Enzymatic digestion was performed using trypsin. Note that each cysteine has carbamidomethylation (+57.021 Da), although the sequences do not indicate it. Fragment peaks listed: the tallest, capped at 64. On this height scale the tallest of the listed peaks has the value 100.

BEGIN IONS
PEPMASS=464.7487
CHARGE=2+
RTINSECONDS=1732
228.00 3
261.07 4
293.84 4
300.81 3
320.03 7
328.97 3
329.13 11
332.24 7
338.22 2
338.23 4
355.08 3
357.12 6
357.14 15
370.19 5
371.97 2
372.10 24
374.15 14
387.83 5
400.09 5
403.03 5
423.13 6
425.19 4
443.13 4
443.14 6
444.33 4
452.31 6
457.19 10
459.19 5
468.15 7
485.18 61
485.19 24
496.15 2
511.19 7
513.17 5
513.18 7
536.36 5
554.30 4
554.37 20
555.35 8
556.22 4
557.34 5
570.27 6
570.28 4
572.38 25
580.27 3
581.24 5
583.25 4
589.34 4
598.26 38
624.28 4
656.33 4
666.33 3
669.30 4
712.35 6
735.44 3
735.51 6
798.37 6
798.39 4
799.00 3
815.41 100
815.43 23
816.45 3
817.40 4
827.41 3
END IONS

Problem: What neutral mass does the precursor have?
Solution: Mass (neutral) 927.483 Da, computed as (m/z − 1.00728) × 2.

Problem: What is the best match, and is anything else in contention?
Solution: {"IY[Phospho]QLLAK": "95%"}

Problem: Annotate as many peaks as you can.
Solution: 572.38 -> y5; 815.41 -> y6; 357.12 -> b2; 485.18 -> b3; 598.26 -> b4; 555.35 -> y5-NH3; 468.15 -> b3-NH3; 581.24 -> b4-NH3; 329.13 -> a2; 457.19 -> a3; 570.27 -> a4; 372.10 -> int Y[Phospho]Q

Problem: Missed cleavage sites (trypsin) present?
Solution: None were missed.

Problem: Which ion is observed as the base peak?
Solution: Peak at m/z 815.41, assigned y6: the last 6 residues (YQLLAK), charge 1+.